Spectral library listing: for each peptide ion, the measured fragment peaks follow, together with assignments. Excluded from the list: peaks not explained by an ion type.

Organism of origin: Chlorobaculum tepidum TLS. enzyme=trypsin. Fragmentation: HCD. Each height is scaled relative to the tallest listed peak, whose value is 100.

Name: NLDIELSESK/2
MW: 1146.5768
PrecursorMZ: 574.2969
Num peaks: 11
200.139 100 a2
211.108 11 b2-NH3
228.134 34 b2
234.144 19 y2
343.161 20 b3
358.161 12 int. DIE
450.219 23 y4
563.303 30 y5
692.348 46 y6
805.432 23 y7
920.458 89 y8
Confidence in the match: 0.99